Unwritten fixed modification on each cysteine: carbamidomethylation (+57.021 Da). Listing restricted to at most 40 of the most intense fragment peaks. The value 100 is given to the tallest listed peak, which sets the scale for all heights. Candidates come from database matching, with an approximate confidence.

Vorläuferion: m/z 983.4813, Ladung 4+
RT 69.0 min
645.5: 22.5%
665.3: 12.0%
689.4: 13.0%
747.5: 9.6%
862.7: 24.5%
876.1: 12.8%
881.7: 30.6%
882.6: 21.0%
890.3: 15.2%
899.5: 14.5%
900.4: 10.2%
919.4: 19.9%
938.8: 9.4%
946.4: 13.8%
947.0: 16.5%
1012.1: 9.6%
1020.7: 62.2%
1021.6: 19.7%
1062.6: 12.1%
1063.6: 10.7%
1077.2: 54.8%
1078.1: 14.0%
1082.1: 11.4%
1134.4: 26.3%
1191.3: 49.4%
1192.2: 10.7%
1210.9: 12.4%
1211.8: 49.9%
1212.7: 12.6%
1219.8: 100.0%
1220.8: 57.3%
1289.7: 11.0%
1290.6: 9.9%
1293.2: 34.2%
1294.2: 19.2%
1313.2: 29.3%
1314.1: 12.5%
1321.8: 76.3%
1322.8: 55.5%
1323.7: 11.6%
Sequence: N(deam)AIGGKFPLYNLGFGNNLNYNFLENMALENHGFAR [75%]
Fragment annotation: 645.5 = b12 2+, 689.4 = b7, 747.5 = b14 2+, 862.7 = y22 3+, 890.3 = b17 2+, 899.5 = b9, 900.4 = b9 M+1, 919.4 = y24 3+, 946.4 = b18 2+, 1020.7 = y17 2+, 1062.6 = b10, 1077.2 = y18 2+, 1134.4 = y19 2+, 1191.3 = y20 2+, 1219.8 = y21 2+, 1289.7 = b12, 1290.6 = b12 M+1, 1293.2 = y22 2+, 1321.8 = y23 2+

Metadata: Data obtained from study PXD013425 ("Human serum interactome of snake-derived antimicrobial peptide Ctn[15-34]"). The sample under study is from Homo sapiens. Protein cleavage by trypsin. Instrument: LTQ Orbitrap Velos, CID. The fragment scans are low resolution (about ±0.5 m/z).